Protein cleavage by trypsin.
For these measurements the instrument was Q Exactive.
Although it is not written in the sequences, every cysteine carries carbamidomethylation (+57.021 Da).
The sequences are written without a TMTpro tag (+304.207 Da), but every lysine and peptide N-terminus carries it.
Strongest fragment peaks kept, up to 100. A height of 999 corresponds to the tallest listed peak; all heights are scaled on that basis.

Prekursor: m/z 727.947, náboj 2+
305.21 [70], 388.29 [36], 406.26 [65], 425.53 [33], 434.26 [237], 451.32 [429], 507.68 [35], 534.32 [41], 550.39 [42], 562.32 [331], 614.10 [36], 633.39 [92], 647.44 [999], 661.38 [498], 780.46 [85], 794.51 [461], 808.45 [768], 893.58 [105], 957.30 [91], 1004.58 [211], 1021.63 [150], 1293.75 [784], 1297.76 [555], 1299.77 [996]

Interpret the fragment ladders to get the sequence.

For precursor m/z 727.947 and charge 2+: neutral mass 1453.879 Da.

Stepping through the y ions from the C-terminus, beginning from water plus a proton (19.018):
y1 451.32: +432.30 = K(+304.21)
y2 550.39: +99.07 = V
y3 647.44: +97.05 = P
y4 794.51: +147.07 = F
y5 893.58: +99.07 = V
y6 1021.63: +128.05 = Q
Delta (MH+ - last y): 433.26 = E with the terminal +304.21

b series | from N-terminus | start H+ (1.007):
b1 434.26: +433.25 = E with the terminal +304.21
b2 562.32: +128.06 = Q
b3 661.38: +99.06 = V
b4 808.45: +147.07 = F
b6 1004.58: +196.13 = a gap consistent with P + V
Last b ion to MH+ minus water: 432.30 = K(+304.21)

The matched peptide is EQVFPVK, calculated mass 1453.879 Da.

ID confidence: near certain
Assignments: 305.21 whole tag; 406.26 a1; 434.26 b1; 451.32 y1; 534.32 a2; 550.39 y2; 562.32 b2; 633.39 a3; 647.44 y3; 661.38 b3; 780.46 a4; 794.51 y4; 808.45 b4; 893.58 y5; 1004.58 b6; 1021.63 y6